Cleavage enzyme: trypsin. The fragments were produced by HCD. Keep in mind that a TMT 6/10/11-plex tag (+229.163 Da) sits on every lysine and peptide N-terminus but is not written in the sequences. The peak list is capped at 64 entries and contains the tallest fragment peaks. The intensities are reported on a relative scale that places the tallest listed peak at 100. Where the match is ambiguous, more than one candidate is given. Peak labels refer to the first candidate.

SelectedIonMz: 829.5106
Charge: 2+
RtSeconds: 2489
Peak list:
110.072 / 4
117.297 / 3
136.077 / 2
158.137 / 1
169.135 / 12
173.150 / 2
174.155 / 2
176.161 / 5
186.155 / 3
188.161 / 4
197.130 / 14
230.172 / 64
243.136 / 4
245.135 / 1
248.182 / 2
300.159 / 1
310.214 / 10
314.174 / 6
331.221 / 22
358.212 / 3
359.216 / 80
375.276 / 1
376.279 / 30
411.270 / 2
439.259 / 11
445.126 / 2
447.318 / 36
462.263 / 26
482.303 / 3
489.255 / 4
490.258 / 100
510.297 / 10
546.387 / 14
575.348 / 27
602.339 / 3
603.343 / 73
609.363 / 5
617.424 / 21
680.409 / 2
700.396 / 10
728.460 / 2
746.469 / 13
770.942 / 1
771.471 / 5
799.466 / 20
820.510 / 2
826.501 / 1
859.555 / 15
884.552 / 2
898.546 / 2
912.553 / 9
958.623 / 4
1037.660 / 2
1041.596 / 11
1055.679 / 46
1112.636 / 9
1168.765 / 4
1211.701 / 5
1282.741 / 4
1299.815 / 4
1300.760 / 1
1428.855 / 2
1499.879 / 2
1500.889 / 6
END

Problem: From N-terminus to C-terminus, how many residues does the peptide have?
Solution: 11 residues.

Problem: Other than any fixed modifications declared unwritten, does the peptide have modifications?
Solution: No modifications to list.

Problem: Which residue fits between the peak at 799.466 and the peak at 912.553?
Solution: A difference of 113.087 is observed; it matches leucine or isoleucine (L/I), residue mass 113.084.

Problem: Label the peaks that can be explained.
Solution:
PV-CO internal: 169.135
PV internal: 197.130
whole tag: 230.172
LE internal: 243.136
ML internal: 245.135
EAV internal: 300.159
LPV internal: 310.214
LEA internal: 314.174
a1: 331.221
b1: 359.216
y1: 376.279
PVLE internal: 439.259
y2: 447.318
a2: 462.263
b2: 490.258
PVLEA internal: 510.297
y3: 546.387
a3: 575.348
b3: 603.343
PVLEAV internal: 609.363
y4: 617.424
b4: 700.396
y5-H2O: 728.460
y5: 746.469
a5: 771.471
b5: 799.466
p-H2O^2+: 820.510
y6: 859.555
a6: 884.552
b6: 912.553
y7: 958.623
y8-H2O: 1037.660
b7: 1041.596
y8: 1055.679
b8: 1112.636
y9: 1168.765
b9: 1211.701
b10: 1282.741
y10: 1299.815

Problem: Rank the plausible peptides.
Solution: EMLPVLEAVAK
Assignment confidence: firm, 99%

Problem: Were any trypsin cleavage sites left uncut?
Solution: None.

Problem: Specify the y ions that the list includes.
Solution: y1, y2, y3, y4, y5, y6, y7, y8, y9 and y10.